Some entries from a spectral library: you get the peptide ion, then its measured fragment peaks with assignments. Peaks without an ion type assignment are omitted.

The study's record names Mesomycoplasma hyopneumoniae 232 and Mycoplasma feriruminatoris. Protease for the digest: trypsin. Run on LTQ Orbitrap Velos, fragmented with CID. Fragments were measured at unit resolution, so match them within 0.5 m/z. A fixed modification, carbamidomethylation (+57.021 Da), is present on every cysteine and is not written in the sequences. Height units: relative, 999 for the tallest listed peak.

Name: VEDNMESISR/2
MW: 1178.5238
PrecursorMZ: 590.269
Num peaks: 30
201.09 116 a2
229.04 193 b2
245.11 29 y2-NH3
262.14 178 y2
344.15 73 b3
375.23 105 y3
376.30 27 y3 iso1
441.10 78 b4-NH3
444.26 40 y4-H2O
458.28 65 b4
462.28 553 y4
463.30 84 y4 iso1
540.91 111 y9^2
701.30 99 b6-NH3
702.40 43 b6-NH3 iso1
718.42 102 b6
719.42 25 b6 iso1
722.37 270 y6
723.45 66 y6 iso1
836.42 169 y7
837.50 61 y7 iso1
901.39 27 b8-NH3
918.49 31 b8
933.48 49 y8-H2O
951.46 999 y8
952.44 419 y8 iso1
1062.47 28 y9-H2O
1063.53 28 y9-NH3
1080.49 85 y9
1081.54 27 y9 iso1
Estimated confidence: 0.99

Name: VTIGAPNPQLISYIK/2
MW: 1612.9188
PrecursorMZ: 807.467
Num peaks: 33
296.28 26 b3-H2O
343.15 35 a4
414.29 37 a5
424.26 139 b5-H2O
425.33 18 b5-H2O iso1
442.29 88 b5
443.38 11 b5 iso1
510.32 160 y4
587.06 253 y10^2
623.50 74 y5
624.41 33 y5 iso1
635.37 29 b7-H2O
653.49 27 b7
654.41 10 b7 iso1
707.65 394 y13^2
736.67 29 y6
961.64 197 y8
962.61 127 y8 iso1
991.68 33 b10
992.71 17 b10 iso1
1075.70 22 y9
1086.63 30 b11-H2O
1087.72 31 b11-NH3
1104.75 64 b11
1105.69 38 b11 iso1
1172.72 999 y10
1173.72 628 y10 iso1
1243.79 51 y11
1244.82 28 y11 iso1
1300.79 134 y12
1301.79 83 y12 iso1
1413.88 23 y13
1414.90 21 y13 iso1
Estimated confidence: 0.99

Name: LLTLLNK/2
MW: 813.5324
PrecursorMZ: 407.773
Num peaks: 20
199.12 248 a2
227.15 220 b2
261.16 23 y2
285.74 55 y5-H2O^2
294.69 20 y5^2
328.20 43 b3
342.30 60 y6-H2O^2
356.30 143 y3-H2O
374.25 95 y3
375.26 21 y3 iso1
423.33 33 b4-H2O
441.35 11 b4
487.34 85 y4
488.42 13 y4 iso1
570.39 43 y5-H2O
571.50 13 y5-H2O iso1
588.39 999 y5
589.40 153 y5 iso1
683.48 69 y6-H2O
701.48 53 y6
Estimated confidence: 0.99